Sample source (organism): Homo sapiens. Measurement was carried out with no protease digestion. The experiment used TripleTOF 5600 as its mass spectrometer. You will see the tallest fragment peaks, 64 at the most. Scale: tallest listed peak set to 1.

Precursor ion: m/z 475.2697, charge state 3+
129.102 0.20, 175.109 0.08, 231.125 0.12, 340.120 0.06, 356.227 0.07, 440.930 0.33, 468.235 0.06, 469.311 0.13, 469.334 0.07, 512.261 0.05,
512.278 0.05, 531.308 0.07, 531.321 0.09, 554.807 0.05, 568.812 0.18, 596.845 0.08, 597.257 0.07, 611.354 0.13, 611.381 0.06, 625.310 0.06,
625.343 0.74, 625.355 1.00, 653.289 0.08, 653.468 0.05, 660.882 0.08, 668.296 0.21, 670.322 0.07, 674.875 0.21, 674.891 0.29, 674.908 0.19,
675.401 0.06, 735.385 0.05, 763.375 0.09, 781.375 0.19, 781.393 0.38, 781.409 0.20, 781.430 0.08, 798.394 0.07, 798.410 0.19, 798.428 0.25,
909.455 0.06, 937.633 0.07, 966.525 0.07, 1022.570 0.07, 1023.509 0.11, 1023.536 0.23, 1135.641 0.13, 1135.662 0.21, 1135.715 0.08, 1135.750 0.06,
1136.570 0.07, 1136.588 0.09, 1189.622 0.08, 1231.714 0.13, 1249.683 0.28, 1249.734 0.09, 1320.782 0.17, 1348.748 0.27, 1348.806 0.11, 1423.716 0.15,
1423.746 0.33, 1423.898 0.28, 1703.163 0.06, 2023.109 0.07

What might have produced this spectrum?
KHSDEALKILGGVG
Confidence in the match: confident

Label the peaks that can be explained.
y(2) 175.109
internal HSD 340.120
b(11)++ 596.845
b(5) 597.257
b(12)++ 625.343
b(6) 668.296
b(13)++ 674.875
b(7)-H2O 763.375
b(7) 781.375
b(8) 909.455
b(9) 1022.570
b(10) 1135.641
b(12)-H2O 1231.714
b(12) 1249.683
b(13) 1348.748

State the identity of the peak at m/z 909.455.
The ion b(8) accounts for m/z 909.455: the first 8 residues (KHSDEALK), charge 1+.

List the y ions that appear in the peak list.
y2.